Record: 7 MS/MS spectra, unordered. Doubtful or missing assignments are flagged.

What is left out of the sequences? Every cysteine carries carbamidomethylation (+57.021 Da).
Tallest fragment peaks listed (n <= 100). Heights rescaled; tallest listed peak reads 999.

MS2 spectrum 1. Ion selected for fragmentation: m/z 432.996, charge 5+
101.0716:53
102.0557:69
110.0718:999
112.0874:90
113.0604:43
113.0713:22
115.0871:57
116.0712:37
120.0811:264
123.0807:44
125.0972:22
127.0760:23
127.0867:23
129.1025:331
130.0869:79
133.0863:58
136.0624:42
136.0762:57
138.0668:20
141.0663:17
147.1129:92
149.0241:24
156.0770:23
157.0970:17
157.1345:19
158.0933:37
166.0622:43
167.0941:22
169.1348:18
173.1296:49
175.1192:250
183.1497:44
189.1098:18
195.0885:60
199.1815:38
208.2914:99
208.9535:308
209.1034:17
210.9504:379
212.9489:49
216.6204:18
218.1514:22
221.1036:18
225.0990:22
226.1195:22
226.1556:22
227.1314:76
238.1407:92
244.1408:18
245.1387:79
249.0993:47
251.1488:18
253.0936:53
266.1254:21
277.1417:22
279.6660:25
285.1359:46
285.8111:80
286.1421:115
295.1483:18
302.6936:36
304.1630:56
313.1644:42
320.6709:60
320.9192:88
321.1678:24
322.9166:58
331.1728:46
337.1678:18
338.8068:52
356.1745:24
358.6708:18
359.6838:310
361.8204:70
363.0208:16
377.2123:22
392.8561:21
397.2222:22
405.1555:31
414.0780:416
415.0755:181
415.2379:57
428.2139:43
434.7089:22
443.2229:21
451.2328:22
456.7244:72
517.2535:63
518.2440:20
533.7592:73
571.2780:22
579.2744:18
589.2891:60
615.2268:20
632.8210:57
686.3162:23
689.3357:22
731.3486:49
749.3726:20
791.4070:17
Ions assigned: -
Interpretation: unknown

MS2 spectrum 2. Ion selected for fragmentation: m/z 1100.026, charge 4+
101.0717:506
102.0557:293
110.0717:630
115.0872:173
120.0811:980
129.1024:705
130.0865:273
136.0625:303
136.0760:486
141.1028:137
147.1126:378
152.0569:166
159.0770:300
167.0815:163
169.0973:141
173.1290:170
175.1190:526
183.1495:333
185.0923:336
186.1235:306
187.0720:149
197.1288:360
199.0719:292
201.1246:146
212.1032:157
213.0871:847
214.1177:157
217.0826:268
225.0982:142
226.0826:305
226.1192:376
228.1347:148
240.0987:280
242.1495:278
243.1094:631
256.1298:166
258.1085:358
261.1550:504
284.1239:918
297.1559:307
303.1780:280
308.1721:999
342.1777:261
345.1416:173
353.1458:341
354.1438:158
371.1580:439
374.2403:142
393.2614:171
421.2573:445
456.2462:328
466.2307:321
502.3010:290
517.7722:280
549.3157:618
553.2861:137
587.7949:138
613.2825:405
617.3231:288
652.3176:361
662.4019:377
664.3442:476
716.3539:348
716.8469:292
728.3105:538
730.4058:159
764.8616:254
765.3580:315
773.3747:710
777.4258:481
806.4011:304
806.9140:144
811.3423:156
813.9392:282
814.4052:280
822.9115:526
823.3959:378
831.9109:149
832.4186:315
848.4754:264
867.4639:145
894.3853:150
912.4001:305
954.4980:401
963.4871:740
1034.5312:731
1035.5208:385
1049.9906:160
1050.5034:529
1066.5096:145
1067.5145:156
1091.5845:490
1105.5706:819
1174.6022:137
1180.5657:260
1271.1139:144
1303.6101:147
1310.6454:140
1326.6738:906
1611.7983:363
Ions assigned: -
Interpretation: unidentified

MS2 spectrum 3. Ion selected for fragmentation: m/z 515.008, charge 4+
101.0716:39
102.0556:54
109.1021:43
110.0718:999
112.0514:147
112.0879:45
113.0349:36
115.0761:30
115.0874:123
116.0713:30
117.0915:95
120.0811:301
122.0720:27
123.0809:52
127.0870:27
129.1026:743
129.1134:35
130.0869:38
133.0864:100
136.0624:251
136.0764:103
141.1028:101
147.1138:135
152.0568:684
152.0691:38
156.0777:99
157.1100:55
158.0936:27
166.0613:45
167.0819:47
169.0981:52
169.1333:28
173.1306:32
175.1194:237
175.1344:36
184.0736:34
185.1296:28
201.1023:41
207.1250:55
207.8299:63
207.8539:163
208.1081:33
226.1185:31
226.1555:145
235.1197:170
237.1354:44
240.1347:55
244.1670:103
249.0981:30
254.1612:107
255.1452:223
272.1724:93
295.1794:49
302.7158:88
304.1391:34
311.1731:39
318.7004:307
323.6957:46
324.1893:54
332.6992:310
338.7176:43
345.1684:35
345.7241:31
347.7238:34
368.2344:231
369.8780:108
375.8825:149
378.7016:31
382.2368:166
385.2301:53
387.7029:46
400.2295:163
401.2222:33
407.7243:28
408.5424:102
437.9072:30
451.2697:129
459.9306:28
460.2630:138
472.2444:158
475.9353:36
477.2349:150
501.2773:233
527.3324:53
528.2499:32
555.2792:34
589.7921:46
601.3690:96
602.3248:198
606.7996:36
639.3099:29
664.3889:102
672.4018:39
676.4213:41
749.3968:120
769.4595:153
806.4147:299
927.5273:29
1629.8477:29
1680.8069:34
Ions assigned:
* 102.0556 = immonium E
* 110.0718 = immonium H
* 112.0879 = immonium R-NH3
* 120.0811 = immonium F
* 129.1134 = a1
* 157.1100 = y1-H2O
* 158.0936 = y1-NH3
* 175.1194 = y1
* 226.1185 = GAP internal
* 254.1612 = y2-H2O
* 255.1452 = y2-NH3
* 272.1724 = y2
* 323.6957 = b5-H2O 2+
* 324.1893 = b5-NH3 2+
* 332.6992 = b5 2+
* 382.2368 = b6 2+
* 400.2295 = y4
* 460.2630 = b8-H3PO4 2+
* 472.2444 = y9 2+
* 501.2773 = y5
* 527.3324 = b4
* 555.2792 = y11-H3PO4 2+
* 602.3248 = y6
* 664.3889 = b5
* 749.3968 = y7
* 806.4147 = y8
Interpretation: RKLEHVSS(ph)PHGFTTGAPR (fairly confident, 90%) / RKLEHVS(ph)SPHGFTTGAPR (doubtful, 5%)
The fragments leave the site open.

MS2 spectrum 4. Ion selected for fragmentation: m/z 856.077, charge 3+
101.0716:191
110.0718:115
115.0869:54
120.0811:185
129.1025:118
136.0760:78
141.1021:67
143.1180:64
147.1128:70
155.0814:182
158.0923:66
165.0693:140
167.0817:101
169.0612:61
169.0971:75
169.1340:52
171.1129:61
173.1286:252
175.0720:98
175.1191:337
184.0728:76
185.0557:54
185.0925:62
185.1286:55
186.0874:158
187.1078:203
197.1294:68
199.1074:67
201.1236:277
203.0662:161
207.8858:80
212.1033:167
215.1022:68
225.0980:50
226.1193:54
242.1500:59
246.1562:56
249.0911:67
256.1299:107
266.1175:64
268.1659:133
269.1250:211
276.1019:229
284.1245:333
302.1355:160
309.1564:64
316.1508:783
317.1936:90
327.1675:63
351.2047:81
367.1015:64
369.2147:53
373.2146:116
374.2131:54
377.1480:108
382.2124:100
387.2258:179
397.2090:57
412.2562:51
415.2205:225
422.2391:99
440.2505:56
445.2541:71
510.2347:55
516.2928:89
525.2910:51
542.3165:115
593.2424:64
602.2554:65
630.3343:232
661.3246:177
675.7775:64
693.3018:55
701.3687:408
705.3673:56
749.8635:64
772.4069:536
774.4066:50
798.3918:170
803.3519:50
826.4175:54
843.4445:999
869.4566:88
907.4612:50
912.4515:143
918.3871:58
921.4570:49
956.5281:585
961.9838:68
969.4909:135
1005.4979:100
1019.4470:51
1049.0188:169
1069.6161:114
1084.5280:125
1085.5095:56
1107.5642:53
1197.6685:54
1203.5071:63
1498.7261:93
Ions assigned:
* 101.0716 = immonium Q
* 110.0718 = immonium H
* 158.0923 = a2
* 169.0612 = b2-NH3
* 175.1191 = y1
* 186.0874 = b2
* 246.1562 = y2
* 269.1250 = b3-H3PO4
* 316.1508 = VDT internal
* 317.1936 = y3
* 367.1015 = b3
* 377.1480 = TM(ox)Q internal
* 382.2124 = b4-H3PO4
* 445.2541 = y4
* 516.2928 = y5
* 602.2554 = b11-H2O 2+
* 630.3343 = y6
* 675.7775 = b12-H2O 2+
* 701.3687 = y7
* 705.3673 = b7-H3PO4
* 772.4069 = y8
* 803.3519 = b7
* 826.4175 = y9-NH3
* 843.4445 = y9
* 956.5281 = y10
* 1069.6161 = y11
* 1197.6685 = y12
* 1203.5071 = b11-H2O
Interpretation: ANT(ph)ISHVDTTTM(ox)QLIAAANAQAAR as its M+1 isotope (fairly confident, 85%) / ANTIS(ph)HVDTTTM(ox)QLIAAANAQAAR as its M+1 isotope (doubtful, 15%)
The fragments leave the site open.

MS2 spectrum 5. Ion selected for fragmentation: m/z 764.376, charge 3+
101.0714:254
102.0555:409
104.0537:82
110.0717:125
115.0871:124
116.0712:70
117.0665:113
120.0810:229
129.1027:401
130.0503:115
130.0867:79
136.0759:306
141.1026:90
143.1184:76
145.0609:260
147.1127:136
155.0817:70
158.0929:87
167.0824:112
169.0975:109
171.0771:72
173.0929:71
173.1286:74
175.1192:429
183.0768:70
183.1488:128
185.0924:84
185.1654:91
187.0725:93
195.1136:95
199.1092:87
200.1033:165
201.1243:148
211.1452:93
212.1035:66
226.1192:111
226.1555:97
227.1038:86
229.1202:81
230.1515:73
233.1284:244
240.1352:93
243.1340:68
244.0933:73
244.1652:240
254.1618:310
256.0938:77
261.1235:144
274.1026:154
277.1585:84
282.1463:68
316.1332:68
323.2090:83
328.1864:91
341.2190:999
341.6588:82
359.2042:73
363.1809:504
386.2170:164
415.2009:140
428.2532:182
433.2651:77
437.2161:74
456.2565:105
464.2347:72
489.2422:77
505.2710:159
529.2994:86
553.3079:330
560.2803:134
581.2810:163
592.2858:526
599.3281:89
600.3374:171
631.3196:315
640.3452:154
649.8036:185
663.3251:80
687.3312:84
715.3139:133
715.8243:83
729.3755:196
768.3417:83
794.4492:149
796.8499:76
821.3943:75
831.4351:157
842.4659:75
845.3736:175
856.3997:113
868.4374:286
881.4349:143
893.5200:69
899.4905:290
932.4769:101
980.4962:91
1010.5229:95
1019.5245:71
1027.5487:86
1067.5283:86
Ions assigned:
* 101.0714 = immonium Q
* 102.0555 = immonium E
* 117.0665 = a2
* 129.1027 = y1-H2O
* 130.0867 = y1-NH3
* 145.0609 = b2
* 147.1127 = y1
* 226.1555 = y2-H2O
* 244.1652 = y2
* 256.0938 = b3-H2O
* 274.1026 = b3
* 282.1463 = SPP internal
* 323.2090 = y3-H2O
* 341.2190 = y3
* 428.2532 = y4
* 464.2347 = b9 2+
* 505.2710 = y10-H2O 2+
* 529.2994 = y5
* 599.3281 = y12 2+
* 600.3374 = y6
* 729.3755 = y7
* 794.4492 = b8-H2O
* 842.4659 = y8
* 899.4905 = y9
* 1010.5229 = y10-NH3
* 1027.5487 = y10
* 1067.5283 = b11-H3PO4
Interpretation: SGEPLTKVDS(ph)AVQGLEATSPPK (fairly confident, 85%) / SGEPLT(ph)KVDSAVQGLEATSPPK (doubtful, 10%)
The fragments leave the site open.

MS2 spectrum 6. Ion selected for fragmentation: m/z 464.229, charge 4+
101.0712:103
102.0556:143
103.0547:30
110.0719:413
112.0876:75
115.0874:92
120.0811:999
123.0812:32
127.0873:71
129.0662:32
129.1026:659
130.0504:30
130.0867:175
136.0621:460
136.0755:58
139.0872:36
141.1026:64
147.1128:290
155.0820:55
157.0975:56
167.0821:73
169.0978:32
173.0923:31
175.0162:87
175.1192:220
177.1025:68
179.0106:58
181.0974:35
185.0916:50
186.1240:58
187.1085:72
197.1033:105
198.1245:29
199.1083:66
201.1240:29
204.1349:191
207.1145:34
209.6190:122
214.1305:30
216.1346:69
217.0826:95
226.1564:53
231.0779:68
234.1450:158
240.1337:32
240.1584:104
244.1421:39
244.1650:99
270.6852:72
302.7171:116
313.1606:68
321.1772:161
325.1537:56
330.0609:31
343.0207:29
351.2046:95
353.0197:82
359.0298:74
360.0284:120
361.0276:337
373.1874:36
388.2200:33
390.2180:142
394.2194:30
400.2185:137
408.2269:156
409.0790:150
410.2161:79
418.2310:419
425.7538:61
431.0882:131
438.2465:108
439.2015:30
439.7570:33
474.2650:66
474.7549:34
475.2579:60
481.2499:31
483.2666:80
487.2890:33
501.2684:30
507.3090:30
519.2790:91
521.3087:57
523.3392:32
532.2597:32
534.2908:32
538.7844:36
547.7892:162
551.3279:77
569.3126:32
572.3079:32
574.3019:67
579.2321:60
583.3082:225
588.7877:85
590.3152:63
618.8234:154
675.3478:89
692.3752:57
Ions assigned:
* 102.0556 = immonium E
* 112.0876 = immonium R-NH3
* 129.1026 = y1-H2O
* 130.0867 = y1-NH3
* 147.1128 = y1
* 197.1033 = b2-NH3
* 209.6190 = y4 2+
* 214.1305 = b2
* 216.1346 = y2-H2O
* 234.1450 = y2
* 321.1772 = y3
* 390.2180 = b7-H3PO4 2+
* 400.2185 = y4-H2O
* 418.2310 = y4
* 439.2015 = b7 2+
* 439.7570 = b8-H3PO4 2+
* 483.2666 = b9-H3PO4 2+
* 501.2684 = y5-H2O
* 519.2790 = y5
* 532.2597 = b9 2+
* 547.7892 = b10-H3PO4 2+
* 572.3079 = y6-H2O
* 583.3082 = b11-H3PO4 2+
* 590.3152 = y6
* 618.8234 = b12-H3PO4 2+
Interpretation: GRPRKS(ph)DVSEAATPSSK as its M+1 isotope (fairly confident, 95%)

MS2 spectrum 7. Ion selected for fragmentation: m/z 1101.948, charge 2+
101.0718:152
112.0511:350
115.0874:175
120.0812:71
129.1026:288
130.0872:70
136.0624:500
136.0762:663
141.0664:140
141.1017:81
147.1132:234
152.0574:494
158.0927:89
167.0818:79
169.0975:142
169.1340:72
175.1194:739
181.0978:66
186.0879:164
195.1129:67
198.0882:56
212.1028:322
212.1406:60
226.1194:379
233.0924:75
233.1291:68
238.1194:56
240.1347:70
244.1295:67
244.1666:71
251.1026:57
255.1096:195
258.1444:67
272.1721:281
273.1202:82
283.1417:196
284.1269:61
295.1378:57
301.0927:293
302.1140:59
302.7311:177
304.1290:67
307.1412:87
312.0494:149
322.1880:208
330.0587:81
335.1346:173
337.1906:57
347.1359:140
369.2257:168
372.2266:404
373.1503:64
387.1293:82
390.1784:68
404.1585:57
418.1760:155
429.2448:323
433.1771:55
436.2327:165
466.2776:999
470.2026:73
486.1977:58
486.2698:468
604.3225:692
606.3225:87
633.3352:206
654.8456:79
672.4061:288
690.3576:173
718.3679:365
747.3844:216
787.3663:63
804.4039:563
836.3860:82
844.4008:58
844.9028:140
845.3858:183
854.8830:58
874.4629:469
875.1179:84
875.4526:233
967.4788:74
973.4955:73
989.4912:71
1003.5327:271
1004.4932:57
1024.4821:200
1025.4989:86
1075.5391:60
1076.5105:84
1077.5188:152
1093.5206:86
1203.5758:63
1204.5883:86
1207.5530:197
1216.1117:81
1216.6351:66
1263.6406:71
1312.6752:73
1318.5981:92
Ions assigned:
* 101.0718 = immonium Q
* 120.0812 = immonium F
* 129.1026 = y1-H2O
* 130.0872 = y1-NH3
* 136.0762 = immonium Y
* 147.1132 = y1
* 158.0927 = a3
* 186.0879 = b3
* 212.1028 = GGP internal
* 255.1096 = b4-H2O
* 258.1444 = y2-NH3
* 273.1202 = b4
* 283.1417 = GPQ internal
* 335.1346 = YGGG internal
* 372.2266 = y3
* 418.1760 = b5-H2O
* 429.2448 = y4
* 486.2698 = y5
* 633.3352 = y6
* 690.3576 = y7
* 747.3844 = y8
* 787.3663 = y9-NH3
* 804.4039 = y9
* 967.4788 = y10
* 1024.4821 = y11
* 1025.4989 = y11 isotope
* 1093.5206 = y12-H3PO4
* 1207.5530 = y13-H3PO4
Interpretation: GGASYGGGYQNS(ph)GYGGGFGGPQK (confident, 99%)

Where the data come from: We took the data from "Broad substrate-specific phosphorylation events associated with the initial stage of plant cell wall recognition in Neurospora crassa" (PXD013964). The material is from Neurospora crassa. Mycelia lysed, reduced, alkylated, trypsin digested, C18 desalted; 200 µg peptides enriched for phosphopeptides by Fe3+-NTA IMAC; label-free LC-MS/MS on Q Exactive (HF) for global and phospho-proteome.